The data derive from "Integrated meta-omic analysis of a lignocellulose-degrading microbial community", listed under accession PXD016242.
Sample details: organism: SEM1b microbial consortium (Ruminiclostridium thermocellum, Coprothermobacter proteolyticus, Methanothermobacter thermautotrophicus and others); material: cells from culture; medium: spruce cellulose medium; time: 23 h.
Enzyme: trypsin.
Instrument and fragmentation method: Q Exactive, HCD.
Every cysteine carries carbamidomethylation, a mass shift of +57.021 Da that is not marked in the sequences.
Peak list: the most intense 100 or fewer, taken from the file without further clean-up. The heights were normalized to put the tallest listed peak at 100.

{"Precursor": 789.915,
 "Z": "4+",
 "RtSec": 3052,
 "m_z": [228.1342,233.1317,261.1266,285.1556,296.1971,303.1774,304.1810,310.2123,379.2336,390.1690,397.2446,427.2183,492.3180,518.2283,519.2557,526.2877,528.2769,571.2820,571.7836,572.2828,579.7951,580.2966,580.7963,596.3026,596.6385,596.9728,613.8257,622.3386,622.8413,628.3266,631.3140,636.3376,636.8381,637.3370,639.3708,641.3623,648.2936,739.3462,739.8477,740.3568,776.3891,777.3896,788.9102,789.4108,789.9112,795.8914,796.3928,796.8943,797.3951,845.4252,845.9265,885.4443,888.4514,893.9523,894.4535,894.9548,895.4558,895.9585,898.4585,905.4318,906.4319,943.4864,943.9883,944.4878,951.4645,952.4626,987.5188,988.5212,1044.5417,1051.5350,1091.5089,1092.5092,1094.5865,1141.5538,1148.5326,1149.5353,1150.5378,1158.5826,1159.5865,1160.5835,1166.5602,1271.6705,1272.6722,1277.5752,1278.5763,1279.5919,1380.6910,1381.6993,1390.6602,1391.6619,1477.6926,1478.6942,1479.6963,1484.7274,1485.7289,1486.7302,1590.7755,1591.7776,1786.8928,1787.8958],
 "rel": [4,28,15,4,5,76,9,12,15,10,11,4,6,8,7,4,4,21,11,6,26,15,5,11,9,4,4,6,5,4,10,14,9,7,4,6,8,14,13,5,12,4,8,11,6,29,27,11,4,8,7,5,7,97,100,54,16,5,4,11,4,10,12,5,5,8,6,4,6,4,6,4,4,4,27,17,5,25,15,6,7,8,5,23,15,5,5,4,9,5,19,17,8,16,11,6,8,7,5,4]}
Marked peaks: y2 +QR 303.1774; y4 +TD 519.2557; y5 +E 648.2936; y6 +K 776.3891; y7 +E 905.4318; y8 +W 1091.5089; y9 +G 1148.5326; y10 +E 1277.5752; y11 +I 1390.6602; y12 +S 1477.6926; y12^2+ 739.3462; y13 +I 1590.7755; y13^2+ 795.8914; y14^2+ +V 845.4252; y15 +P 1786.8928; y15^2+ 893.9523; y15^3+ 596.3026; y16^2+ +V 943.4864; b2 +M[Oxidation]I 261.1266; b3 +E 390.1690; b4 +Q 518.2283; b5 +L 631.3140; b7 +KE 888.4514; b8 +V 987.5188; b9 +G 1044.5417; b10 +N 1158.5826; b10^2+ 579.7951; b11 +I 1271.6705; b11^2+ 636.3376; y15-NH3^2+ 885.4443; b10-CH4SO 1094.5865; b10-NH3 1141.5538; b10-NH3^2+ 571.2820; a2 233.1317; precursor^4+ 789.9112; int NI 228.1342; int GNI 285.1556; int VPV 296.1971; int IVP 310.2123; int PVIS 397.2446; int PVISIE 639.3708; y2 isotope 304.1810; b10-NH3^2+ isotope 571.7836; b10-NH3^2+ 2nd isotope 572.2828; b10^2+ isotope 580.2966; b10^2+ 2nd isotope 580.7963; y15^3+ isotope 596.6385; y15^3+ 2nd isotope 596.9728; b11^2+ isotope 636.8381; b11^2+ 2nd isotope 637.3370; y12^2+ isotope 739.8477; y6 isotope 777.3896; y13^2+ isotope 796.3928; y13^2+ 2nd isotope 796.8943; y13^2+ 3rd isotope 797.3951; y14^2+ isotope 845.9265; y15^2+ isotope 894.4535; y15^2+ 2nd isotope 894.9548; y15^2+ 3rd isotope 895.4558; y7 isotope 906.4319; y16^2+ isotope 943.9883; y16^2+ 2nd isotope 944.4878; b8 isotope 988.5212; y8 isotope 1092.5092; y9 isotope 1149.5353; y9 2nd isotope 1150.5378; b10 isotope 1159.5865; b10 2nd isotope 1160.5835; b11 isotope 1272.6722; y10 isotope 1278.5763; y11 isotope 1391.6619; y12 isotope 1478.6942; y12 2nd isotope 1479.6963; y13 isotope 1591.7776; y15 isotope 1787.8958
Suggested sequence: M[Oxidation]IEQLKEVGNIVPVISIEGWEKETDQR (prob. 99%)
Modified residues: oxidation on M1; Formula: C138H226N36O46S; Bond coverage: 22 of 26; Observed mass: 3155.631 Da; Residues the ladder does not order: M1-I2, K6-E7, T24-D25, Q26-R27